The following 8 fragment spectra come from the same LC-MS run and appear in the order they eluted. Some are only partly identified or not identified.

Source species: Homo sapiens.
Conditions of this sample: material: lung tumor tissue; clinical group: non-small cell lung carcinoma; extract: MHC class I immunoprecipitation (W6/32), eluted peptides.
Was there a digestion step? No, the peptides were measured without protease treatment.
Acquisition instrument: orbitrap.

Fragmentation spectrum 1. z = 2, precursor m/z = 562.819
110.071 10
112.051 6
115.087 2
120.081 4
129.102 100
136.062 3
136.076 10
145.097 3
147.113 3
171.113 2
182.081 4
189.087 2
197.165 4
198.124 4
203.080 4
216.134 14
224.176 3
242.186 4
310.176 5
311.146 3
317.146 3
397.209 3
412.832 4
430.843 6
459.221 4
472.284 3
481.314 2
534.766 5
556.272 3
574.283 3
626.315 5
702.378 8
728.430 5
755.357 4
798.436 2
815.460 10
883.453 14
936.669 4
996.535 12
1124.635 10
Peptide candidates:
1. KLKETQSKY	99%
Calculated monoisotopic mass: 1123.6237 Da | Backbone bonds with an ion: 7 of 8 | Protein match: Ankycorbin (RAI14, Q9P0K7) | Measured neutral mass: 1123.623 Da
Interpreted peaks:
m/z 136.076: imm(Y)
m/z 182.081: y1
m/z 224.176: b2-H2O
m/z 242.186: b2
m/z 310.176: y2
m/z 317.146: internal TQS
m/z 397.209: y3
m/z 472.284: b8(2+)
m/z 481.314: b4-H2O
m/z 626.315: y5
m/z 728.430: b6
m/z 755.357: y6
m/z 798.436: b7-NH3
m/z 815.460: b7
m/z 883.453: y7
m/z 996.535: y8
m/z 1124.635: precursor

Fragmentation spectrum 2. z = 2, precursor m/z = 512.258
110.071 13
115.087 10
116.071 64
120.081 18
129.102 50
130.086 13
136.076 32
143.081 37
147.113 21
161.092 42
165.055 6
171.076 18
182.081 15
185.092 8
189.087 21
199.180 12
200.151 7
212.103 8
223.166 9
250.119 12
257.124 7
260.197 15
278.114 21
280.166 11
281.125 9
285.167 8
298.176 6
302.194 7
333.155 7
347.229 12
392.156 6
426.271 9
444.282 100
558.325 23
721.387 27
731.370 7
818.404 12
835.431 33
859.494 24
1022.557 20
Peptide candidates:
1. STNYNPSLK	99%
Calculated monoisotopic mass: 1022.5033 Da | Backbone bonds with an ion: 7 of 8 | Measured neutral mass: 1022.501 Da
Interpreted peaks:
m/z 129.102: y1-H2O
m/z 130.086: y1-NH3
m/z 136.076: imm(Y)
m/z 147.113: y1
m/z 161.092: a2
m/z 171.076: b2-H2O
m/z 185.092: internal PS
m/z 189.087: b2
m/z 212.103: internal NP
m/z 250.119: internal NY-CO
m/z 260.197: y2
m/z 278.114: internal NY
m/z 280.166: internal PSL-H2O
m/z 298.176: internal PSL
m/z 347.229: y3
m/z 392.156: internal NYN
m/z 426.271: y4-H2O
m/z 444.282: y4
m/z 558.325: y5
m/z 721.387: y6
m/z 818.404: y7-NH3
m/z 835.431: y7

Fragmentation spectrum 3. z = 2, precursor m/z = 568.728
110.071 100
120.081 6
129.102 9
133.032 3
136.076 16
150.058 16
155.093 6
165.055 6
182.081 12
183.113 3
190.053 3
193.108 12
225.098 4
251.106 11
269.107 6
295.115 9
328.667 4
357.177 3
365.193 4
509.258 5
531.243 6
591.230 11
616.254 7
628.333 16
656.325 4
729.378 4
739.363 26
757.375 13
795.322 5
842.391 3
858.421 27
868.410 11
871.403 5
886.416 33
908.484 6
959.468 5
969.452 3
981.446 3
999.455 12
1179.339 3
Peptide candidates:
1. HMFEAHSDY	90%
Calculated monoisotopic mass: 1135.4393 Da | Backbone bonds with an ion: 3 of 8 | Protein match: Coatomer subunit beta' (COPB2, P35606) | Measured neutral mass: 1135.441 Da
Interpreted peaks:
m/z 110.071: imm(H)
m/z 120.081: imm(F)
m/z 136.076: imm(Y)
m/z 182.081: y1
m/z 269.107: b2
m/z 616.254: b5
Likely interfering peptide: HQRSFTETM (2+, m/z 568.76): y1 150.058, y2 251.106, b4 509.258, b5 656.325, b6 757.375, y7 871.403, b7 886.416, y8 999.455

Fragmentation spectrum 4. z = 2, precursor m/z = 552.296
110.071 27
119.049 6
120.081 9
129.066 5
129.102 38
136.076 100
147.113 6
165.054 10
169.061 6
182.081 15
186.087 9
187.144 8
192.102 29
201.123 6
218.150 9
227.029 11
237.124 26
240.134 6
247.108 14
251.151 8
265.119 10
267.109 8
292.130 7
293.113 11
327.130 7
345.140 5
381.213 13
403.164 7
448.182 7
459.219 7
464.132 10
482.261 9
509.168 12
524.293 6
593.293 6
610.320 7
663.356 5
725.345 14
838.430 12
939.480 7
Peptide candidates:
1. KQHLSSLQY	60%
Measured neutral mass: 1102.577 Da
Interpreted peaks:
m/z 110.071: imm(H)
m/z 136.076: imm(Y)
m/z 182.081: y1
m/z 240.134: b2-NH3
m/z 292.130: y2-H2O
m/z 293.113: y2-NH3
m/z 663.356: b6-H2O
Likely interfering peptide: YTLDQTYAK (2+, m/z 551.77): y1 147.113, y2 218.150, b2 265.119, y3 381.213, y4 482.261, y5 610.320, y6 725.345, y7 838.430, y8 939.480

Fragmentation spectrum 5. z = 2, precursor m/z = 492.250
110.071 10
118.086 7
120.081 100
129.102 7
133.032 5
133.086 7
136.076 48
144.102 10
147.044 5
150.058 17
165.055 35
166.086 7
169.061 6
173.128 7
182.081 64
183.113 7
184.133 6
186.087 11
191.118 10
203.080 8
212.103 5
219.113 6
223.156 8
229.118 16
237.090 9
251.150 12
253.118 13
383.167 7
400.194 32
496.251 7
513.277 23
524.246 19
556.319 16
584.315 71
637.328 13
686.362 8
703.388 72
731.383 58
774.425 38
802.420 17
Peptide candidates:
1. RQDIAFAY	99%
Calculated monoisotopic mass: 982.4872 Da | Backbone bonds with an ion: 5 of 7 | Protein match: Annexin A2 (ANXA2, P07355) | Measured neutral mass: 982.485 Da
Interpreted peaks:
m/z 120.081: imm(F)
m/z 136.076: imm(Y)
m/z 182.081: y1
m/z 191.118: internal AF-CO
m/z 219.113: internal AF
m/z 229.118: internal DI
m/z 253.118: y2
m/z 383.167: b3-NH3
m/z 400.194: b3
m/z 496.251: b4-NH3
m/z 513.277: b4
m/z 556.319: a5
m/z 584.315: b5
m/z 703.388: a6
m/z 731.383: b6
m/z 774.425: a7
m/z 802.420: b7

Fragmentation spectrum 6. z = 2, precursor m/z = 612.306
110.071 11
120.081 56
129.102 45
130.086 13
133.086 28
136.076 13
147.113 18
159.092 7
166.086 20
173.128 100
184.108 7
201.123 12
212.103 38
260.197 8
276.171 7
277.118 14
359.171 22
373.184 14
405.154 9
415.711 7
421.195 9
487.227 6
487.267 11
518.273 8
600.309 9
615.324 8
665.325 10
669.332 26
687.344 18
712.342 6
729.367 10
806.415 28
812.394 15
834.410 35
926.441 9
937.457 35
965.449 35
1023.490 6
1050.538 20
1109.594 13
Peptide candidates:
1. SLPNFKQNEF	95%
Calculated monoisotopic mass: 1222.5982 Da | Backbone bonds with an ion: 5 of 9 | Protein match: Sorting nexin-6 (SNX6, Q9UNH7) | Measured neutral mass: 1222.597 Da
Interpreted peaks:
m/z 120.081: imm(F)
m/z 166.086: y1
m/z 173.128: a2
m/z 201.123: b2
m/z 277.118: y2-H2O
m/z 359.171: internal PNF
m/z 487.267: internal PNFK
m/z 518.273: internal NFKQ
m/z 615.324: internal PNFKQ
m/z 665.325: y5
m/z 729.367: internal PNFKQN
m/z 812.394: y6
m/z 926.441: y7
m/z 1023.490: y8
Likely interfering peptide: RTDNISFMLK (2+, m/z 612.82): y1 147.113, y2 260.197, b3 373.184, b4 487.227, b5 600.309, b6 687.344, b7 834.410, b8 965.449

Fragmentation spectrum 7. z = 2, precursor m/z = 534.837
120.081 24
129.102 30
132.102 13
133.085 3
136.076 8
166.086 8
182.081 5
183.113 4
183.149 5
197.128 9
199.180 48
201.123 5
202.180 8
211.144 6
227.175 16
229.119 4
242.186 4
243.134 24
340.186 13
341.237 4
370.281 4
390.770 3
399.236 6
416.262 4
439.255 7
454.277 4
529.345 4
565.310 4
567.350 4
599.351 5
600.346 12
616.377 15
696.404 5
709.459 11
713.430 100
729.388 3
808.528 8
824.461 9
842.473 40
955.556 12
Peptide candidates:
1. KLKPLEVEL	90%
Calculated monoisotopic mass: 1067.6590 Da | Backbone bonds with an ion: 5 of 8 | Protein match: Transmembrane emp24 domain-containing protein 10 (TMED10, P49755) | Measured neutral mass: 1067.659 Da
Interpreted peaks:
m/z 132.102: y1
m/z 242.186: b2
m/z 243.134: y2-H2O
m/z 370.281: b3
m/z 709.459: b6
m/z 808.528: b7
Likely interfering peptide: IIEPSLRQL (2+, m/z 534.82): b2 227.175, y3 416.262, y4 529.345, y5 616.377, y6 713.430, y7 842.473, y8 955.556

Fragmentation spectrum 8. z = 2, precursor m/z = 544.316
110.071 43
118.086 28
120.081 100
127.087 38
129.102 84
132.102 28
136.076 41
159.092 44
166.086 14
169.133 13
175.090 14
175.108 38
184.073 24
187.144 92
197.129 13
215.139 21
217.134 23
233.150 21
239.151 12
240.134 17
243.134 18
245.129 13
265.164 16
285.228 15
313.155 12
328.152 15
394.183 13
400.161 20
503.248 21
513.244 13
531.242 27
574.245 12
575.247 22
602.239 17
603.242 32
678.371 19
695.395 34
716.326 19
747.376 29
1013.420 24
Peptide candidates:
1. LTDLAVIETL	45%
2. KLIEELETL	15%
More than one peptide fits the precursor and some of the fragments.
Measured neutral mass: 1086.617 Da
Interpreted peaks (top candidate):
m/z 132.102: y1
m/z 187.144: a2
m/z 197.129: b2-H2O
m/z 215.139: b2
m/z 233.150: y2